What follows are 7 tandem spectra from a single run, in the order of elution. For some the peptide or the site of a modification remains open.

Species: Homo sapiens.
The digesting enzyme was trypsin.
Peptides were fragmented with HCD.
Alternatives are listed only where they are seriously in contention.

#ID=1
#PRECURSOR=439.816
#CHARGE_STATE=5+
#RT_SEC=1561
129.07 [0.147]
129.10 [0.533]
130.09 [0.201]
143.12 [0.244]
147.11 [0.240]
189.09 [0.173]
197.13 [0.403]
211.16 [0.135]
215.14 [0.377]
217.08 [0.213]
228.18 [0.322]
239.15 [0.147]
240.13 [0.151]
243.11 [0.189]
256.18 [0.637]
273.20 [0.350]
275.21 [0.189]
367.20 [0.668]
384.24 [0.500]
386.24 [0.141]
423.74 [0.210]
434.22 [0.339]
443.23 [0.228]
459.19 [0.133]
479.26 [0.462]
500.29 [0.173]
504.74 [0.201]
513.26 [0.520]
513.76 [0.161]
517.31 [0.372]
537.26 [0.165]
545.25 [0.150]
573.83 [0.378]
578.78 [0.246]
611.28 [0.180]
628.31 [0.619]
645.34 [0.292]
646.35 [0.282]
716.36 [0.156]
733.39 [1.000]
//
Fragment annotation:
147.11	y1+ +K
275.21	y2+ +K
517.31	y4+ +NQ
646.35	y5+ +E
733.39	y6+ +S
367.20	y6++
423.74	y7++ +I
256.18	b2+ +RV
384.24	b3+ +Q
628.31	b5+ +ED
443.23	b7++ +KE
537.26	b9++ +MG
129.10	y1-H2O+
130.09	y1-NH3+
386.24	y3-NH3+
500.29	y4-NH3+
716.36	y6-NH3+
479.26	y8-H2O++
239.15	b2-NH3+
611.28	b5-NH3+
434.22	b7-H2O++
228.18	a2+
189.09	SE-CO internal
217.08	SE internal
243.11	NQ internal
459.19	SENQ internal
Proposed sequence: RVQEDKEMGM(+15.99)EISENQKK (65%); RVQEDKEM(+15.99)GMEISENQKK (35%)

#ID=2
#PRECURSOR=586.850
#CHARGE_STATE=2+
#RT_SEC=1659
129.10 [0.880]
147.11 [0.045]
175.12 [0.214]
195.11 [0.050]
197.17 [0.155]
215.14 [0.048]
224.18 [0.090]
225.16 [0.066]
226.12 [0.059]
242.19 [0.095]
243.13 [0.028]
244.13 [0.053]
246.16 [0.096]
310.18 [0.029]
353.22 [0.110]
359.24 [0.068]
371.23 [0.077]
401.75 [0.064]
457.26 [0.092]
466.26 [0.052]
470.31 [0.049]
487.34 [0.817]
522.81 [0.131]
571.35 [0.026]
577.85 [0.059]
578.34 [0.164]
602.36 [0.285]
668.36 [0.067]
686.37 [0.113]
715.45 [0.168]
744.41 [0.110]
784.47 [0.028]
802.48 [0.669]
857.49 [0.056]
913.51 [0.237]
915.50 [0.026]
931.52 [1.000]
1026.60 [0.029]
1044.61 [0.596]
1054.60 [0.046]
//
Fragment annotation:
175.12	y1+ +R
246.16	y2+ +A
359.24	y3+ +I
487.34	y4+ +K
602.36	y5+ +D
715.45	y6+ +I
802.48	y7+ +S
401.75	y7++
931.52	y8+ +E
466.26	y8++
1044.61	y9+ +L
522.81	y9++
242.19	b2+ +KL
371.23	b3+ +E
571.35	b5+ +SI
686.37	b6+ +D
470.31	y4-NH3+
784.47	y7-H2O+
913.51	y8-H2O+
457.26	y8-H2O++
1026.60	y9-H2O+
224.18	b2-H2O+
225.16	b2-NH3+
353.22	b3-H2O+
668.36	b6-H2O+
577.85	parent-H2O++
578.34	parent-NH3++
215.14	LE-CO internal
243.13	LE internal
244.13	DK internal
Proposed sequence: KLESIDKIAR (90%)

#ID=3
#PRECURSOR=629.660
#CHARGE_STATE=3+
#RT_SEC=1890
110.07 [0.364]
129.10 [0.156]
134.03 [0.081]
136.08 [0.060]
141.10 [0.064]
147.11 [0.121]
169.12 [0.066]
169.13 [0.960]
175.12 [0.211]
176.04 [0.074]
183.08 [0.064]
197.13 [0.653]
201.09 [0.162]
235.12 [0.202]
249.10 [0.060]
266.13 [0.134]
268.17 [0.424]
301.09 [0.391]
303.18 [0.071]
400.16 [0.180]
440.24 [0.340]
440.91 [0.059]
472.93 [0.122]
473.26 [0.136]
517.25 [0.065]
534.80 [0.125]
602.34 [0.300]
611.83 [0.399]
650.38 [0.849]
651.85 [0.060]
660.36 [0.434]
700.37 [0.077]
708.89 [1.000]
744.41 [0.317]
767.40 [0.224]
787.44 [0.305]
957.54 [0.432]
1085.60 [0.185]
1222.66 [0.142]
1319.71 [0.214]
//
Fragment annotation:
175.12	y1+ +R
303.18	y2+ +Q
440.24	y3+ +H
650.38	y5+ +PI
787.44	y6+ +H
957.54	y8+ +GL
1085.60	y9+ +Q
1222.66	y10+ +H
611.83	y10++
1319.71	y11+ +P
660.36	y11++
708.89	y12++ +P
744.41	y13++ +A
534.80	y9-NH3++
651.85	y11-NH3++
700.37	y12-NH3++
169.13	PV-CO internal
197.13	PV internal
235.12	PH internal
266.13	HQ internal
268.17	PVA internal
110.07	imm(H)
Proposed sequence: (+43.01)-C(+57.02)PVAPPHQGLHPIHQR (99%)

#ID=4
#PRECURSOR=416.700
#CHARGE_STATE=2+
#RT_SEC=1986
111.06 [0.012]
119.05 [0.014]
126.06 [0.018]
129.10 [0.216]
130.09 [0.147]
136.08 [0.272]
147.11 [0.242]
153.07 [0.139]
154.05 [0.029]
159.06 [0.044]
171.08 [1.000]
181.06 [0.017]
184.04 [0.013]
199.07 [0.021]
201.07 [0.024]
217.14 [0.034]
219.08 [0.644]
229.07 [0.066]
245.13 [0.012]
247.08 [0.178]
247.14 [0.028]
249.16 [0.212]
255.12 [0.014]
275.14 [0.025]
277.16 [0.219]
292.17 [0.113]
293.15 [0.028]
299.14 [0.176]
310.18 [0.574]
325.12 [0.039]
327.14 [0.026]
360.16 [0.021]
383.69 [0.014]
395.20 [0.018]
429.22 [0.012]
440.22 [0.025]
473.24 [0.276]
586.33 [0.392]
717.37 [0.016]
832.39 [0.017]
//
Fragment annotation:
147.11	y1+ +K
310.18	y2+ +Y
473.24	y3+ +Y
586.33	y4+ +L
717.37	y5+ +M
247.08	b2+ +DM
360.16	b3+ +L
129.10	y1-H2O+
130.09	y1-NH3+
292.17	y2-H2O+
293.15	y2-NH3+
229.07	b2-H2O+
219.08	a2+
832.39	parent+
217.14	ML-CO internal
245.13	ML internal
249.16	LY-CO internal
277.16	LY internal
299.14	YY-CO internal
327.14	YY internal
440.22	LYY internal
136.08	imm(Y)
Proposed sequence: DMLYYK (99%)

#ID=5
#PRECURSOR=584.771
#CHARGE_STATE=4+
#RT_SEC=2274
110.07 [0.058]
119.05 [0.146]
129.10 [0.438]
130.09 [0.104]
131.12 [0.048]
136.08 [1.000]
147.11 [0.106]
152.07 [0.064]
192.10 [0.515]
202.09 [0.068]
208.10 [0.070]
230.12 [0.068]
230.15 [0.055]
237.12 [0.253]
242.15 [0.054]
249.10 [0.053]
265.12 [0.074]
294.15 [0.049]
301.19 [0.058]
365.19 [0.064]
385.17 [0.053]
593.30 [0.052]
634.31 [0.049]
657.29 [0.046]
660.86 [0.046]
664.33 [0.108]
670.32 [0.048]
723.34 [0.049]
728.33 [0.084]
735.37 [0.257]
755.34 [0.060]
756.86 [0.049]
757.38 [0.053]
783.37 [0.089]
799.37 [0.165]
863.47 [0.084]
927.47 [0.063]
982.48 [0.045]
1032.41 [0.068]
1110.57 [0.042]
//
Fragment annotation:
147.11	y1+ +K
294.15	y2+ +M(+15.99)
365.19	y3+ +A
657.29	y5+ +YE
728.33	y6+ +A
799.37	y7+ +A
927.47	y8+ +K
265.12	b2+ +YT
129.10	y1-H2O+
130.09	y1-NH3+
230.15	y2-CH4SO+
301.19	y3-CH4SO+
593.30	y5-CH4SO+
664.33	y6-CH4SO+
735.37	y7-CH4SO+
863.47	y8-CH4SO+
237.12	a2+
230.12	TQ internal
110.07	imm(H)
136.08	imm(Y)
Proposed sequence: YTTQEHGDYSNIKAAYEAM(+15.99)K (90%)

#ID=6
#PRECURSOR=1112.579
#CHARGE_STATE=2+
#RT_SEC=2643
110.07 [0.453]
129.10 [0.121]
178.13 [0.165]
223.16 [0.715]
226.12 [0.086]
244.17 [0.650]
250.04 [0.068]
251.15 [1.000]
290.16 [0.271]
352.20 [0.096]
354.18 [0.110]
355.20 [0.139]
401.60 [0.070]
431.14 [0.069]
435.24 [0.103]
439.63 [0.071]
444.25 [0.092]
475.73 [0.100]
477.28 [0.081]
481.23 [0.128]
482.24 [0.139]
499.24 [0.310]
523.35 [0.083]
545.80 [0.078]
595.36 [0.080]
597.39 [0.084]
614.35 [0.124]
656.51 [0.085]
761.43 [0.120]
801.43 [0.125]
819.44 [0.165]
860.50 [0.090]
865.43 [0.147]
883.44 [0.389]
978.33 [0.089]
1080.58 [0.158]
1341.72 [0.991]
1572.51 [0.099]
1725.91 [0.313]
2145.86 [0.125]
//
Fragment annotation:
244.17	y2+ +PK
444.25	y4+ +AE
614.35	y6+ +GL
761.43	y7+ +F
860.50	y8+ +V
1341.72	y12+
1725.91	y16+
251.15	b2+ +HI
352.20	b3+ +T
499.24	b4+ +M(+15.99)
883.44	b8+
129.10	y1-H2O+
355.20	y3-H2O+
435.24	b4-CH4SO+
481.23	b4-H2O+
819.44	b8-CH4SO+
865.43	b8-H2O+
223.16	a2+
1080.58	parent-CH4SO++
226.12	PQ internal
354.18	PQQ internal
482.24	PQQQ internal
110.07	imm(H)
Proposed sequence: HITM(+15.99)PTSVPQQQVFGLAEPK (90%)

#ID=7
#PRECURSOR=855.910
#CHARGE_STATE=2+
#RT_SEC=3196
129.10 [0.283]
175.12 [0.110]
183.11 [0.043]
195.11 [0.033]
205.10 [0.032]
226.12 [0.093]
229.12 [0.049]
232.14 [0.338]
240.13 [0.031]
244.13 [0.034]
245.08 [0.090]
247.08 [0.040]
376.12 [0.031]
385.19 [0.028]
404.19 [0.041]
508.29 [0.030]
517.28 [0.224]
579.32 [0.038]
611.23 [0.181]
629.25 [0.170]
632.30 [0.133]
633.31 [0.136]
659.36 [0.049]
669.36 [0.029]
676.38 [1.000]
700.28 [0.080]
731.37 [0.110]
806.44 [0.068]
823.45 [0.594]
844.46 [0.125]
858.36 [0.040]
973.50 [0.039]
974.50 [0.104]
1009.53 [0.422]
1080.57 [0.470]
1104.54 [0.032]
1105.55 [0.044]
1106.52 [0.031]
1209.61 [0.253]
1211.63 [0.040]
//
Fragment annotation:
175.12	y1+ +R
508.29	y4+ +SFV
579.32	y5+ +A
676.38	y6+ +P
823.45	y7+ +F
1009.53	y8+ +W
1080.57	y9+ +A
1209.61	y10+ +E
669.36	y11++ +K
659.36	y6-NH3+
244.13	DK internal
245.08	ED internal
Proposed sequence: (+42.01)-SEDKEAWFPASFVR (99%)
Likely interfering peptide: LDMDEMELVDLGDGR (2+, m/z 854.39): b2+ 229.12, y2+ 232.14, y4+ 404.19, y5+ 517.28, y6+ 632.30, y7+ 731.37, y8+ 844.46, y9+ 973.50, y10+ 1104.54